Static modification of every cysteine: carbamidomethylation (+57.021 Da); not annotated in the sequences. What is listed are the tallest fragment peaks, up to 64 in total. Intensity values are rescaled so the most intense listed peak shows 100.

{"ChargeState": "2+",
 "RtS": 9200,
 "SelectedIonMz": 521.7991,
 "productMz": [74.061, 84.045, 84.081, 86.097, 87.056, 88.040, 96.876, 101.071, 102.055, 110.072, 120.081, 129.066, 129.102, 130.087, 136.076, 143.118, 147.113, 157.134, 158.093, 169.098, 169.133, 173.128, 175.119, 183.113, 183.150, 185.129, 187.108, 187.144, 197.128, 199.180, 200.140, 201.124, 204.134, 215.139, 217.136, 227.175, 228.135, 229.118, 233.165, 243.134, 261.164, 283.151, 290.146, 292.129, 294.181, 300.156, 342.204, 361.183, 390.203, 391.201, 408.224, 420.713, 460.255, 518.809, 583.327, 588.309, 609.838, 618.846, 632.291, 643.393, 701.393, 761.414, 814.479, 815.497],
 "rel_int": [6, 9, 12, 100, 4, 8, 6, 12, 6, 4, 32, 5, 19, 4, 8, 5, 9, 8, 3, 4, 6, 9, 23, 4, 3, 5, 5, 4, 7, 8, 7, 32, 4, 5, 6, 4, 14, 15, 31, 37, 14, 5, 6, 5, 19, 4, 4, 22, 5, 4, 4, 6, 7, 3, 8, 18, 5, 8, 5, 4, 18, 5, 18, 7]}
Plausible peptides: {"N(deam)ILLNEGLR": "95%"}
Chemical formula: C45H79N13O15 | Precursor mass error: +1.7 ppm | Matched intensity: 37% | Neutral mass: 1041.584 Da | Stretches of unproven order: N1-I2, N5-L8
Fragment ions: 84.045 = imm(E-H2O), 86.097 = imm(L/I), 87.056 = imm(N), 88.040 = a1, 102.055 = imm(E), 158.093 = y1-NH3, 175.119 = y1, 201.124 = a2, 229.118 = b2, 300.156 = int(EGL), 342.204 = b3, 588.309 = y5, 701.393 = y6, 814.479 = y7

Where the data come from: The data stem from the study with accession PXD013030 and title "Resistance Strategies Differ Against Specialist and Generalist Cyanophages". Conditions of this sample: organism: Synechococcus; treatment: cyanophage infection. Protein cleavage by trypsin. Instrument and fragmentation method: Q Exactive, HCD.